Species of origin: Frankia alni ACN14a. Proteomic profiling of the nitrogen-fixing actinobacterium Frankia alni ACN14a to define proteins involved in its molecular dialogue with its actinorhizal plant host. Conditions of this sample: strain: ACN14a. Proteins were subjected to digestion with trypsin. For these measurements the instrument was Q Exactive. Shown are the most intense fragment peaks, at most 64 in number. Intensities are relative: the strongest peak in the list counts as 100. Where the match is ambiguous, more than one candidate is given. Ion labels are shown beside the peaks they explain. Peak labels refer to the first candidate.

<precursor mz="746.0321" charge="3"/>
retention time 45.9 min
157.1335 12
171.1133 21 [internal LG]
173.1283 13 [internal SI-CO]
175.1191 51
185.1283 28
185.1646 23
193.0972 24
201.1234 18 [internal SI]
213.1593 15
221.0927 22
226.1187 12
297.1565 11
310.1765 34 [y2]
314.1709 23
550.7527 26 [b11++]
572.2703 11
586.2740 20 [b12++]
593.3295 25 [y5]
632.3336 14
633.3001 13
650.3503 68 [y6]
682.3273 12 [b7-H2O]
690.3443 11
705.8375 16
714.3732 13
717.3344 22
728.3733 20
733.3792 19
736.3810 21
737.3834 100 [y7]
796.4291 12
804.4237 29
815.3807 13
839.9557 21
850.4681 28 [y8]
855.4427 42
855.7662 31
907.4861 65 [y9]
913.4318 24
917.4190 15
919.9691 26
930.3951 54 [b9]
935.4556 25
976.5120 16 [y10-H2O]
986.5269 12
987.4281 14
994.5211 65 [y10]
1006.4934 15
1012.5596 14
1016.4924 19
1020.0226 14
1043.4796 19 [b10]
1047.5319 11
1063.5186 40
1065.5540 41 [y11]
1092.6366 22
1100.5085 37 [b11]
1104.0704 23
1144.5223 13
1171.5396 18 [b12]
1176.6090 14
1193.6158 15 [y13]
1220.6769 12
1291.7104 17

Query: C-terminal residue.
Lysine (K).

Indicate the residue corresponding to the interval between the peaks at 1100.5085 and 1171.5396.
Here the gap is 71.0311, a match for alanine (A) with its residue mass of 71.0371.

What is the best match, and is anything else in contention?
1) GFHGTSIDDLGAASGISGPSVYK [99%]
Probable second peptide in the scan: LAELGAMATSAAEVR [z=2] - y1 175.1191, b2 185.1283, b3 314.1709, y6 632.3336, y7 733.3792, y8 804.4237, y9 935.4556, y10 1006.4934, y11 1063.5186, y12 1176.6090